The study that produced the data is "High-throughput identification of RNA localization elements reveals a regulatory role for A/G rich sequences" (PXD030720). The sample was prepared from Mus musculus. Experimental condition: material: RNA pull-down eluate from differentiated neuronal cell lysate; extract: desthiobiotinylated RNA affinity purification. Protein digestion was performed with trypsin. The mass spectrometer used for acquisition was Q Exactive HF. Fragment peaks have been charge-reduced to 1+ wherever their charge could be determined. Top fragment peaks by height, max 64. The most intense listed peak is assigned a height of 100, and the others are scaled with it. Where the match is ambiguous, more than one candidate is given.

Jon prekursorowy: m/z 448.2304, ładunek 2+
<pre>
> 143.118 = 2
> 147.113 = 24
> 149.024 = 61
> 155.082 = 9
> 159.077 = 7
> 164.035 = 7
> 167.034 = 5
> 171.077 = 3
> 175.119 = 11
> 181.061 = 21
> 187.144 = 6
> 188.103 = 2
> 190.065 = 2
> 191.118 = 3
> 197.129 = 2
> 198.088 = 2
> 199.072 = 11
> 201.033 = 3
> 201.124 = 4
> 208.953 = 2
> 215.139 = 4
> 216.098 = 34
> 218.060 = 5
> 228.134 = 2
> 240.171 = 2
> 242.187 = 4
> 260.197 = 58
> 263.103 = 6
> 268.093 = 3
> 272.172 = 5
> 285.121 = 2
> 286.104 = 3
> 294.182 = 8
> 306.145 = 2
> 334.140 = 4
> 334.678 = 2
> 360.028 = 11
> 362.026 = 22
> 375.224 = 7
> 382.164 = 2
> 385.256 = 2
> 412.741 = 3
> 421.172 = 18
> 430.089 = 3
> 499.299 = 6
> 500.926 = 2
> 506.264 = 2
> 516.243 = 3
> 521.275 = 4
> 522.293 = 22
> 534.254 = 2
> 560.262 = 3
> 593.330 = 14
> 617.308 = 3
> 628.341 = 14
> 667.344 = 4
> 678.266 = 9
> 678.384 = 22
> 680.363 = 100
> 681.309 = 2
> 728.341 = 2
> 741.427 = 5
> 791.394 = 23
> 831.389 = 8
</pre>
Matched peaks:
m/z 147.113: y(1) +K
m/z 260.197: y(2) +L
m/z 375.224: y(3) +D
m/z 522.293: y(4) +F
m/z 593.330: y(5) +A
m/z 680.363: y(6) +S
m/z 216.098: b(2) +SQ
m/z 242.187: y(2)-18
m/z 791.394: y(7)-17
m/z 198.088: b(2)-18
m/z 199.072: b(2)-17
m/z 285.121: b(3)-18
m/z 286.104: b(3)-17
m/z 188.103: a(2)
m/z 159.077: int(SA)
m/z 263.103: int(FD)
m/z 306.145: int(SAF)
m/z 334.140: int(AFD)
m/z 421.172: int(SAFD)
Best candidate: SQSAFDLK
Probability: 0.99
Modified residues: none
Elemental formula: C39H62N10O14
Calculated mass: 894.4447 Da
Precursor error: +1.7 ppm
Protein: Structural maintenance of chromosomes protein 2 (Smc2, Q8CG48)
Organism: Mus musculus
Neutral mass: 894.446 Da
Residues the ladder does not order: S1-Q2